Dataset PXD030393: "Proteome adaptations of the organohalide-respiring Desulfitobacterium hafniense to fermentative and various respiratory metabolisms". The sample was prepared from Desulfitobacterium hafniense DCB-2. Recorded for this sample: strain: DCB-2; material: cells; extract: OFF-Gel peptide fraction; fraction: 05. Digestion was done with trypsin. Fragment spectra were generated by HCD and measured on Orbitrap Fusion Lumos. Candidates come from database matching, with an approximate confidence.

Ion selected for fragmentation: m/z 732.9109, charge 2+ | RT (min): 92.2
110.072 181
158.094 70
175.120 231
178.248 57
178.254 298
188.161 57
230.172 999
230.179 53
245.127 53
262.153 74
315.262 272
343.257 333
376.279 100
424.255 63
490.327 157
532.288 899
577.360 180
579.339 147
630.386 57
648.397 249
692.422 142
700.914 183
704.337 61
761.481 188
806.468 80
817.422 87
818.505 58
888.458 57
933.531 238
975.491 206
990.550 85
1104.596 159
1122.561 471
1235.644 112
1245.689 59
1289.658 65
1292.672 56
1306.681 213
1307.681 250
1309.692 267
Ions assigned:
175.120 → y1+
262.153 → y2+
532.288 → y5+
704.337 → y7+
817.422 → y8+
888.458 → y9+
975.491 → y10+
1122.561 → y11+
343.257 → b1+
490.327 → b2+
577.360 → b3+
648.397 → b4+
761.481 → b5+
818.505 → b6+
933.531 → b7+
990.550 → b8+
1104.596 → b9+
158.094 → y1-NH3+
245.127 → y2-NH3+
630.386 → b4-H2O+
315.262 → a1+
230.172 → whole tag
Peptide call: [TMT6plex]-IFSALGN[Deamidated]GNVSR [confident, 99%]
Modifications: a TMT 6/10/11-plex tag on the N-terminus and deamidation on N7
Chemical formula: C61[13C]4H106N17[15N]O20
Monoisotopic mass: 1463.7935 Da
Mass error: +9.4 ppm
Matched intensity: 69%
Backbone bonds with an ion: 11 of 11
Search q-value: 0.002
Source protein: Uncharacterized protein (Dhaf_3280, B8G2E8)
Observed mass: 1463.807 Da